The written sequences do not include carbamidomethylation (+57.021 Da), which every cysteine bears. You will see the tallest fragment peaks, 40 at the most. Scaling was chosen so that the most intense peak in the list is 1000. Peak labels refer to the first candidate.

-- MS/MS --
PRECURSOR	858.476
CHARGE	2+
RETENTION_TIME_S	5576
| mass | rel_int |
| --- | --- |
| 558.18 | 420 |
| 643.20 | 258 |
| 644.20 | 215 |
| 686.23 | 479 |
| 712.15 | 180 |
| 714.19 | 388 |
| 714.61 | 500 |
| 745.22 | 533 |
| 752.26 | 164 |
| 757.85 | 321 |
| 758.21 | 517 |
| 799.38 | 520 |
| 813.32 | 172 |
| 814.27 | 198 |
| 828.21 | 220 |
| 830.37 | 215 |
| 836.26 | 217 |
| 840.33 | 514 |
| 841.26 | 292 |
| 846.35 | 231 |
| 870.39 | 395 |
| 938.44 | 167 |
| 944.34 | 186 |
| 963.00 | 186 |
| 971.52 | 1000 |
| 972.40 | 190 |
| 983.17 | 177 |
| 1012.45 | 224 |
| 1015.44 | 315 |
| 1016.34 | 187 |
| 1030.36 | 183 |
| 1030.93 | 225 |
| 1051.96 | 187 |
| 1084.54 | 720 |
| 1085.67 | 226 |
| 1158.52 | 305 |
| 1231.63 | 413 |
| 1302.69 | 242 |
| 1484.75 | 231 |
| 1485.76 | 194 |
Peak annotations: 558.18 y6+, 686.23 y7+, 799.38 y8+, 870.39 y9+, 971.52 y10+, 1084.54 y11+, 1231.63 y12+, 1302.69 y13+, 745.22 b8+, 846.35 b9+, 1030.36 b11+, 1158.52 b12+, 1484.75 b16+, 1012.45 b11-H2O+, 972.40 y10+ isotope, 1085.67 y11+ isotope, 1485.76 b16+ isotope
Peptide call: PSASAAFITALQGGIVGR
Match confidence: tentative
Other candidates: PSASAAFLTALQGGLVGR, tentative
These differ only by I and L, which have the same mass.
Observed mass: 1714.937 Da

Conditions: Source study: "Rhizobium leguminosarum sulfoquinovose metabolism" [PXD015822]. The biological source of the sample is Rhizobium cf. leguminosarum. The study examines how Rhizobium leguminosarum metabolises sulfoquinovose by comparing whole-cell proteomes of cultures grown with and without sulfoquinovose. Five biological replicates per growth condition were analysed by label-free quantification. Recorded for this sample: material: whole cell lysate; treatment: sulfoquinovose. Digested with trypsin. Fragmentation was carried out by CID, with LTQ Orbitrap Elite as the instrument. Low-resolution MS/MS; allow 0.5 m/z on fragment masses.